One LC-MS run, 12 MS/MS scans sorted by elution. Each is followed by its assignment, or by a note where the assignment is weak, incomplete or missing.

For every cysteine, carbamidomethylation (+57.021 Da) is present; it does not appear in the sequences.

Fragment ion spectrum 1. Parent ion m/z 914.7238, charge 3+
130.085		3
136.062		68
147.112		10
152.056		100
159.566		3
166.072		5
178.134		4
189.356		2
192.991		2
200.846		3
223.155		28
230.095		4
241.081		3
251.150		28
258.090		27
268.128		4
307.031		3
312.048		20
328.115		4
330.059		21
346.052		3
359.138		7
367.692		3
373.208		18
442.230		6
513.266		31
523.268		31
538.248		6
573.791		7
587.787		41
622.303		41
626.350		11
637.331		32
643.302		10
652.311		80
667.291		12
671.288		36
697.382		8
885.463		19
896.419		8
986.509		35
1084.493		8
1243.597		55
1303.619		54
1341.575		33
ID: HIKEEPLS(+79.97)EEEPCTSTAIAS(+79.97)PEK - 99%
PTMs: phosphorylation on S8 and phosphorylation on S20; Mass error: -1.8 ppm; Share of listed intensity explained: 70%; Observed mass: 2741.150 Da
Identified fragments: 130.085 = y1-NH3, 147.112 = y1, 223.155 = a2, 230.095 = int. PC-CO, 251.150 = b2, 258.090 = int. PC, 359.138 = int. PCT, 367.692 = b6++, 373.208 = y3, 442.230 = y4-H3PO4, 513.266 = y5-H3PO4, 523.268 = b9-H3PO4++, 587.787 = b10-H3PO4++, 622.303 = y12-H3PO4++, 626.350 = y6-H3PO4, 637.331 = b5, 652.311 = b11-H3PO4++, 671.288 = y12++, 697.382 = y7-H3PO4, 885.463 = y9-H3PO4, 896.419 = y8, 986.509 = y10-H3PO4, 1084.493 = y10, 1243.597 = y12-H3PO4, 1303.619 = b11-H3PO4, 1341.575 = y12

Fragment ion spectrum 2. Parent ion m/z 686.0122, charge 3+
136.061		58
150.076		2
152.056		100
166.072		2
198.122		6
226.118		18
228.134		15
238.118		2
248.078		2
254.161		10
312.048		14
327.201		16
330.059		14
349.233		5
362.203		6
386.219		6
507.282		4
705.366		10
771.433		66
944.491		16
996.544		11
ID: RPLS(+79.97)GPDVGTPQPAGLASGAK - 60% or RPLSGPDVGT(+79.97)PQPAGLASGAK - 25%
The peaks do not settle the modification site.
Observed mass: 2055.015 Da
Identified fragments (first sequence): 226.118 = int. PAG, 254.161 = b2, 349.233 = b3-H2O, 362.203 = y4, 386.219 = y9++, 705.366 = b7-H3PO4, 771.433 = y9, 996.544 = y11

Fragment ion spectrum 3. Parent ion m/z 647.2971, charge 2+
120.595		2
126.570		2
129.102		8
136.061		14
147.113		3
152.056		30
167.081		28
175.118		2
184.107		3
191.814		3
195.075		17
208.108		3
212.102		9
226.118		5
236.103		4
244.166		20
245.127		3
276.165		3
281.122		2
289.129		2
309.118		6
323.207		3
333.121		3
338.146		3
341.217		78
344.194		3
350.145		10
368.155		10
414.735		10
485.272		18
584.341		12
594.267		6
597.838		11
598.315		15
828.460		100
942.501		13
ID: SS(+79.97)PNPFVGSPPK - 85% or S(+79.97)SPNPFVGSPPK - 10%
The peaks do not settle the modification site.
PTMs: phosphorylation on S2; Mass error: -0.4 ppm; Share of listed intensity explained: 67%; Observed mass: 1292.580 Da
Identified fragments (first sequence): 129.102 = y1-H2O, 147.113 = y1, 184.107 = int. PN-CO, 212.102 = int. PN, 244.166 = y2, 245.127 = int. PF, 323.207 = y3-H2O, 341.217 = y3, 344.194 = int. PFV, 368.155 = b4-H3PO4, 414.735 = y8++, 485.272 = y5, 584.341 = y6, 598.315 = precursor-H3PO4++, 828.460 = y8, 942.501 = y9

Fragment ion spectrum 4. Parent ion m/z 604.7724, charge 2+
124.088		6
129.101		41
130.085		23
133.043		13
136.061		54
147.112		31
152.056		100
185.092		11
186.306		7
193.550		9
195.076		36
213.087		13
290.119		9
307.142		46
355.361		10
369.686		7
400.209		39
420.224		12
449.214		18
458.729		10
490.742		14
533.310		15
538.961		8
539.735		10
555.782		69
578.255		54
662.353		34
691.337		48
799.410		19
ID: (+42.01)-S(+79.97)TVHEILCK - 60% or (+42.01)-ST(+79.97)VHEILCK - 35%
The peaks do not settle the modification site.
Observed mass: 1207.530 Da
Identified fragments (first sequence): 129.101 = y1-H2O, 130.085 = y1-NH3, 133.043 = immonium C(cam), 147.112 = y1, 213.087 = b2-H3PO4, 290.119 = y2-NH3, 307.142 = y2, 400.209 = y6++, 420.224 = y3, 449.214 = b4-H3PO4, 533.310 = y4, 555.782 = precursor-H3PO4++, 578.255 = b5-H3PO4, 662.353 = y5, 691.337 = b6-H3PO4, 799.410 = y6

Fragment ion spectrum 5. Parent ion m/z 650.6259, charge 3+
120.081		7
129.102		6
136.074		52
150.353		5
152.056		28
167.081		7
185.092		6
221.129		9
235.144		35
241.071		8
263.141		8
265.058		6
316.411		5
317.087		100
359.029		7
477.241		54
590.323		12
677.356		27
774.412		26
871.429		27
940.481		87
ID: VYTFTDNAPS(+79.97)PSIGSASR - 90%
PTMs: phosphorylation on S10; Mass error: -0.5 ppm; Share of listed intensity explained: 63%; Observed mass: 1948.856 Da
Identified fragments: 120.081 = immonium F, 136.074 = immonium Y, 167.081 = int. PS-H2O, 185.092 = int. PS, 235.144 = a2, 263.141 = b2, 265.058 = int. PS(+79.97), 477.241 = y5, 590.323 = y6, 677.356 = y7, 774.412 = y8, 940.481 = y10-H3PO4

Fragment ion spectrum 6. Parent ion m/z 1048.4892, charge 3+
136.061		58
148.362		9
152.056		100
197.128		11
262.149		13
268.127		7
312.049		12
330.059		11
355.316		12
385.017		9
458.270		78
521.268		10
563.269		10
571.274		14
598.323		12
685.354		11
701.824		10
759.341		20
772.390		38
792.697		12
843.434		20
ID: TSPVTASDPAGPSYAAATLQASSAASSAS(+79.97)PVSR - 50% or TSPVTASDPAGPSYAAATLQASSAASS(+79.97)ASPVSR - 10%
The peaks do not settle the modification site.
Observed mass: 3142.446 Da
Identified fragments (first sequence): 197.128 = int. PV, 262.149 = y2, 268.127 = b3-H2O, 458.270 = y4, 571.274 = int. PVTASD, 598.323 = y6-H3PO4, 685.354 = y7-H3PO4, 759.341 = b8, 772.390 = y8-H3PO4, 843.434 = y9-H3PO4

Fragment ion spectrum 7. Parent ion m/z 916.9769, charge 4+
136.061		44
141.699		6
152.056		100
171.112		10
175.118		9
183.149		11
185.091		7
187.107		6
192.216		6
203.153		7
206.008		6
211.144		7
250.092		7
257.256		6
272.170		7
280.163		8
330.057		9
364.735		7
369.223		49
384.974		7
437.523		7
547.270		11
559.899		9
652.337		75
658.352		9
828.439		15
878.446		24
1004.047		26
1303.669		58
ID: VAS(+79.97)PLSPTSLTHTSRPPAALTPVPLSQGDLSHPPR - 20% or VASPLS(+79.97)PTSLTHTSRPPAALTPVPLSQGDLSHPPR - 15% or VASPLSPTSLTHTSRPPAALT(+79.97)PVPLSQGDLSHPPR - 10%
The peaks do not settle the modification site.
Observed mass: 3663.878 Da
Identified fragments (first sequence): 171.112 = b2, 175.118 = y1, 183.149 = int. PL-CO, 185.091 = int. SP, 211.144 = int. PL, 272.170 = y2, 369.223 = y3, 547.270 = y10++, 652.337 = y12++, 878.446 = y8, 1303.669 = y12

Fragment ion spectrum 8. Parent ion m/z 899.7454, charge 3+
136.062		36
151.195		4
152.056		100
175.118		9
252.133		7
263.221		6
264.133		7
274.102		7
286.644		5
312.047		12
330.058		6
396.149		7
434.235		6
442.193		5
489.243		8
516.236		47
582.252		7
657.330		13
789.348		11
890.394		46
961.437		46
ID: SADAS(+79.97)PAPGSPPAPAPTALATCIPEDR - 45% or SADASPAPGS(+79.97)PPAPAPTALATCIPEDR - 25% or SADASPAPGSPPAPAPT(+79.97)ALATCIPEDR - 15%
The peaks do not settle the modification site.
Observed mass: 2696.214 Da
Identified fragments (first sequence): 175.118 = y1, 274.102 = b3, 434.235 = int. PPAPA, 516.236 = y4, 582.252 = b7-H3PO4, 789.348 = y6, 890.394 = y7, 961.437 = y8

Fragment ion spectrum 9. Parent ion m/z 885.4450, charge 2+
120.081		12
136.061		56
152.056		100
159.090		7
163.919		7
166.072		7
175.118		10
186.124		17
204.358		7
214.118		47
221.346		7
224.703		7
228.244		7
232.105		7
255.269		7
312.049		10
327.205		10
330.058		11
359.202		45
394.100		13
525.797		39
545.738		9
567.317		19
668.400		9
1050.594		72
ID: NVIPDT(+79.97)PPSTPLVPSR - 90%
PTMs: phosphorylation on T6; Mass error: -0.3 ppm; Share of listed intensity explained: 52%; Observed mass: 1768.875 Da
Identified fragments: 175.118 = y1, 186.124 = a2, 214.118 = b2, 327.205 = b3, 359.202 = y3, 394.100 = int. PDT(+79.97), 525.797 = y10++, 567.317 = y11-H3PO4++, 668.400 = y6, 1050.594 = y10

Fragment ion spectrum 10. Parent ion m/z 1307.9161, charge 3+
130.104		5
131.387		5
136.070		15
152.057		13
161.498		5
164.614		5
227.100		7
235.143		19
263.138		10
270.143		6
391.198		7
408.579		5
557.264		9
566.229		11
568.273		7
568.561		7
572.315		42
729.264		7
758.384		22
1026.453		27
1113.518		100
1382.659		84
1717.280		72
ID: YVQPPEMIGPMRPEQFS(+79.97)DEVEPATPEEGEPATQR - 60%
Observed mass: 3920.726 Da
Identified fragments: 235.143 = a2, 263.138 = b2, 270.143 = int. PAT, 391.198 = b3, 557.264 = y10++, 568.273 = b5-NH3, 572.315 = y5, 758.384 = y7, 1113.518 = y10, 1382.659 = y13, 1717.280 = y31-H3PO4++

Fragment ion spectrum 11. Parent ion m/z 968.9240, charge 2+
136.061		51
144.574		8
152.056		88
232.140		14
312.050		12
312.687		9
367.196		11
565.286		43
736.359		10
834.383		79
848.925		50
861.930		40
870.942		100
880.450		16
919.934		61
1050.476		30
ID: T(+79.97)PVSPVKFS(+79.97)PGDFWGR - 80% or TPVS(+79.97)PVKFS(+79.97)PGDFWGR - 10%
The peaks do not settle the modification site.
Observed mass: 1935.833 Da
Identified fragments (first sequence): 232.140 = y2, 367.196 = b4-H3PO4, 565.286 = y4, 834.383 = y7, 919.934 = precursor-H3PO4++, 1050.476 = y9-H3PO4

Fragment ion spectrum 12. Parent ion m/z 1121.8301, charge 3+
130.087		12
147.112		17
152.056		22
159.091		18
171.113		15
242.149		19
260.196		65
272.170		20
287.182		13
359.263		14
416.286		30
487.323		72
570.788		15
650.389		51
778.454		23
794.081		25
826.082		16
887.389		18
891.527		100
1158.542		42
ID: LGATPETDEDLAWDSDNDSSS(+79.97)SVLQYAGVLK - 20% or LGATPETDEDLAWDSDNDSS(+79.97)SSVLQYAGVLK - 15% or LGAT(+79.97)PETDEDLAWDSDNDSSSSVLQYAGVLK - 15% or LGATPETDEDLAWDSDNDSSSS(+79.97)VLQYAGVLK - 15%
The peaks do not settle the modification site.
Observed mass: 3362.468 Da
Identified fragments (first sequence): 130.087 = y1-NH3, 147.112 = y1, 159.091 = immonium W, 171.113 = b2, 242.149 = b3, 260.196 = y2, 359.263 = y3, 416.286 = y4, 487.323 = y5, 650.389 = y6, 778.454 = y7, 891.527 = y8

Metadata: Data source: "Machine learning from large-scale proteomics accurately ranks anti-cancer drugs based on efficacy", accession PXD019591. Sample: Homo sapiens. Sample details: material: cancer cell line. Peptides were produced with trypsin as the protease. Acquisition instrument: Q Exactive Plus.